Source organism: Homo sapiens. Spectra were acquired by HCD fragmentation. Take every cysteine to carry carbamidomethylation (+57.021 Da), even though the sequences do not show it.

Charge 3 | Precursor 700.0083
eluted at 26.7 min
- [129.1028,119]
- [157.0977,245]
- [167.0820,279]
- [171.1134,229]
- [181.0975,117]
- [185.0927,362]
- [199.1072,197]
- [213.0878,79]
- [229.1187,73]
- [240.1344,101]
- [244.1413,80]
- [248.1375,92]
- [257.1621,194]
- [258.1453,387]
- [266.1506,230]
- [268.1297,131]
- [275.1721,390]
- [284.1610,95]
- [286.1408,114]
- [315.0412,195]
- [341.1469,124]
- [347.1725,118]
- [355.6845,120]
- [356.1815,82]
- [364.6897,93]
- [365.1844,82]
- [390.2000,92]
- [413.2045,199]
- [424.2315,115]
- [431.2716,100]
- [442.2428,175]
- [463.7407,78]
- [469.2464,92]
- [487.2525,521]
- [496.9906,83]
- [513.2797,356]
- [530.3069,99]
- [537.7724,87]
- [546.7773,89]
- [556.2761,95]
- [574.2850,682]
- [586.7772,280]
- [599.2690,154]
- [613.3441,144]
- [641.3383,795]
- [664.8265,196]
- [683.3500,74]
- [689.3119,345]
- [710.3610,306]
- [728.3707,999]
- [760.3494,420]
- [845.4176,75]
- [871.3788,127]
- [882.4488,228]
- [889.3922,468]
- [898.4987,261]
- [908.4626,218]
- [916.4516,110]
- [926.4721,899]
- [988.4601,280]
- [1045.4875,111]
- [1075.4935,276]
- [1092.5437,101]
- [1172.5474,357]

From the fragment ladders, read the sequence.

Given a precursor m/z of 700.0083 and a charge of 3+, the neutral mass equals 2097.003 Da.

Starting from water plus a proton (19.018), the y series reads from the C-terminus:
y2 275.1721: +256.1543 = possibly K + Q (order not shown)
y3 390.2000: +115.0279 = D
y4 487.2525: +97.0525 = P
y5 574.2850: +87.0325 = S
y6 689.3119: +115.0269 = D
y7 760.3494: +71.0375 = A
y8 889.3922: +129.0428 = E
y9 988.4601: +99.0679 = V
y10 1075.4935: +87.0334 = S
y11 1172.5474: +97.0539 = P
End of the y ladder to MH+: 925.46 = a gap, not read here

b-ion series, N-terminus onward, starting at 1.007 (a proton):
b2 244.1413: +243.1340 = possibly D + K, or R + S (order not shown)
b4 442.2428: +198.1015 = possibly P + T (order not shown)
b5 513.2797: +71.0369 = A
b6 641.3383: +128.0586 = Q
b7 728.3707: +87.0324 = S
b9 926.4721: +198.1014 = possibly P + T (order not shown)

Sequence with mass gaps: <243.1340><198.1015>AQS<198.1014>PSVEADSPD<256.1543>.

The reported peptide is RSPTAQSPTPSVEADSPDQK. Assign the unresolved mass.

RS weighs 243.133, for the gap of 243.1340.
PT weighs 198.100, for the gap of 198.1015.
PT weighs 198.100, for the gap of 198.1014.
QK weighs 256.154, for the gap of 256.1543.
The whole peptide comes to 2096.997 Da, against 2097.003 measured.

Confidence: 0.99
Peak identities:
- y2 +QK, 275.17
- y3 +D, 390.20
- y4 +P, 487.25
- y5 +S, 574.29
- y6 +D, 689.31
- y7 +A, 760.35
- y8 +E, 889.39
- y9 +V, 988.46
- y10 +S, 1075.49
- y11 +P, 1172.55
- y11^2+, 586.78
- b2 +RS, 244.14
- b4 +PT, 442.24
- b5 +A, 513.28
- b6 +Q, 641.34
- b7 +S, 728.37
- b7^2+, 364.69
- b9 +PT, 926.47
- b9^2+, 463.74
- y1-H2O, 129.10
- y2-H2O, 257.16
- y2-NH3, 258.15
- y4-H2O, 469.25
- y5-H2O, 556.28
- y8-H2O, 871.38
- b4-H2O, 424.23
- b5-H2O^2+, 248.14
- b7-H2O, 710.36
- b7-H2O^2+, 355.68
- b9-H2O, 908.46
- b11-H2O, 1092.54
- b11-H2O^2+, 546.78
- a6, 613.34
- internal-SP-CO, 157.10
- internal-SP-H2O, 167.08
- internal-PT-CO, 171.11
- internal-PT-H2O, 181.10
- internal-SP, 185.09
- internal-PT, 199.11
- internal-PD, 213.09
- internal-VE, 229.12
- internal-PSV-H2O, 266.15
- internal-SPT-H2O, 268.13
- internal-PSV, 284.16
- internal-SPT, 286.14
- internal-PDQ, 341.15
- internal-PSVE, 413.20
- internal-PSVEAD, 599.27